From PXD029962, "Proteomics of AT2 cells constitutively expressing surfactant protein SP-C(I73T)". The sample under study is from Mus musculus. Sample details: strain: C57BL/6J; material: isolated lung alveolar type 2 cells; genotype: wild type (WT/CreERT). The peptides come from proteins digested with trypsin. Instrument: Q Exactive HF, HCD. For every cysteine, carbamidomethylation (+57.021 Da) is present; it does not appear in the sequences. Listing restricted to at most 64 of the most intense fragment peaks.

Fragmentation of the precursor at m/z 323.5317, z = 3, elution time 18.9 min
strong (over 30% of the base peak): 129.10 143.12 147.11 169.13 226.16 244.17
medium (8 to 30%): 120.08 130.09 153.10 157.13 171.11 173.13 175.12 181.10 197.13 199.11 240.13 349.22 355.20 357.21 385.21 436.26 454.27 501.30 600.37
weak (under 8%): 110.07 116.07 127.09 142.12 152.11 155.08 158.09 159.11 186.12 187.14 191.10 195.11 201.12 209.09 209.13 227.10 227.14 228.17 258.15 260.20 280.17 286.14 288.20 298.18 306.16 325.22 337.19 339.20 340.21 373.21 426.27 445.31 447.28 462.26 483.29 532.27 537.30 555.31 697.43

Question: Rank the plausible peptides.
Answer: GLTPVKEPK
Reliability: 0.99
Also possible: none close

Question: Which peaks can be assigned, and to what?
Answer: 147.11 = y_1 | 244.17 = y_2 | 373.21 = y_3 | 501.30 = y_4 | 600.37 = y_5 | 697.43 = y_6 | 349.22 = y_6^2+ | 171.11 = b_2 | 129.10 = y_1-H2O | 130.09 = y_1-NH3 | 226.16 = y_2-H2O | 227.14 = y_2-NH3 | 355.20 = y_3-H2O | 483.29 = y_4-H2O | 340.21 = y_6-H2O^2+ | 447.28 = y_8-H2O^2+ | 153.10 = b_2-H2O | 143.12 = a_2 | 169.13 = int. PV-CO | 181.10 = int. TP-H2O | 197.13 = int. PV | 199.11 = int. TP | 209.09 = int. EP-H2O | 227.10 = int. EP | 228.17 = int. VK | 240.13 = int. KE-H2O | 258.15 = int. KE | 280.17 = int. TPV-H2O | 298.18 = int. TPV | 325.22 = int. PVK | 339.20 = int. VKE-H2O | 357.21 = int. VKE | 426.27 = int. TPVK | 454.27 = int. PVKE

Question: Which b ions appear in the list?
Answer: b2.